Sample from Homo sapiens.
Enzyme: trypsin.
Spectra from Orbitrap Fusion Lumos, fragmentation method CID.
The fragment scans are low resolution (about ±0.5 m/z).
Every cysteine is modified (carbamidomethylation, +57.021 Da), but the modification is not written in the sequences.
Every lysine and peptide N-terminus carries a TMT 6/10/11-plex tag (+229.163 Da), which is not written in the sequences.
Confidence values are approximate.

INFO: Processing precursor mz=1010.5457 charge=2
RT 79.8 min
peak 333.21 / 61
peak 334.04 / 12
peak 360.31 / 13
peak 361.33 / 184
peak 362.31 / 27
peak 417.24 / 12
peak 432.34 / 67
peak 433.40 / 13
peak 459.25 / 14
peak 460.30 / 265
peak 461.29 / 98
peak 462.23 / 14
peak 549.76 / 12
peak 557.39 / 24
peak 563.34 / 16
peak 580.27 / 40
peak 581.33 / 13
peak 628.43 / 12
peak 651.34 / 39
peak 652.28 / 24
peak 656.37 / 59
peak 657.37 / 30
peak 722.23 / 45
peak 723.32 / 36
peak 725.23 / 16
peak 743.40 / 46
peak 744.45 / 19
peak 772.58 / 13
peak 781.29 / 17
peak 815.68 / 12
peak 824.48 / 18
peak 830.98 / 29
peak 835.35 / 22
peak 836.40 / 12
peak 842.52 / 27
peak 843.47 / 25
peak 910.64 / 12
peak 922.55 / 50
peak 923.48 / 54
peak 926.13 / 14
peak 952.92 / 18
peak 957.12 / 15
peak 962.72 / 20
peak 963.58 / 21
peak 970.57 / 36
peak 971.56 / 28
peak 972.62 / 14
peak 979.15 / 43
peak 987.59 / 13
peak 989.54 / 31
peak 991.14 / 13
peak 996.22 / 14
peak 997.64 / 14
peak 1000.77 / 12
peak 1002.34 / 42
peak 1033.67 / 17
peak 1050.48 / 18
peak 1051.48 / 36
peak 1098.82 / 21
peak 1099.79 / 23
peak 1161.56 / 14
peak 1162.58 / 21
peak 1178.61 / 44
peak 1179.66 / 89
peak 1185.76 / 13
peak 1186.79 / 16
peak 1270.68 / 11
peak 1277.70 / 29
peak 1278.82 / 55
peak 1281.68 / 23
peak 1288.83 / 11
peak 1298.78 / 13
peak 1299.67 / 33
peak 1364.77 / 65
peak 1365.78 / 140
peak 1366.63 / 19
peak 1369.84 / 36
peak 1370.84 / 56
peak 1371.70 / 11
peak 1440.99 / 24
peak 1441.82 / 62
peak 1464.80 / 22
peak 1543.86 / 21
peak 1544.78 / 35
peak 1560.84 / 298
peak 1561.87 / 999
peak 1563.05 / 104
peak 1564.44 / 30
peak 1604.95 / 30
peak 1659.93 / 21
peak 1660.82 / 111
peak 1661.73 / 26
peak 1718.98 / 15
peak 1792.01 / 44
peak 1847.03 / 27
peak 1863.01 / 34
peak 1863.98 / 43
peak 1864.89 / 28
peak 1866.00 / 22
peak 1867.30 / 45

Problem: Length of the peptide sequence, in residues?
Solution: Its length is 16 residues.

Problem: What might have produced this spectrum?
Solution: MVPVSVQQSLAAYNQR 0.99

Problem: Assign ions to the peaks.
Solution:
| m/z | ion |
|---|---|
| 333.21 | a1 |
| 361.33 | b1 |
| 362.31 | b1 13C |
| 432.34 | a2 |
| 460.30 | b2 |
| 461.29 | b2 13C |
| 557.39 | b3 |
| 580.27 | y4 |
| 581.33 | y4 13C |
| 651.34 | y5 |
| 656.37 | b4 |
| 657.37 | b4 13C |
| 722.23 | y6 |
| 743.40 | b5 |
| 744.45 | b5 13C |
| 835.35 | y7 |
| 836.40 | y7 13C |
| 842.52 | b6 |
| 922.55 | y8 |
| 970.57 | b7 |
| 971.56 | b7 13C |
| 1098.82 | b8 |
| 1178.61 | y10 |
| 1277.70 | y11 |
| 1281.68 | b10-NH3 |
| 1364.77 | y12 |
| 1369.84 | b11 |
| 1440.99 | b12 |
| 1543.86 | y14-NH3 |
| 1560.84 | y14 |
| 1659.93 | y15 |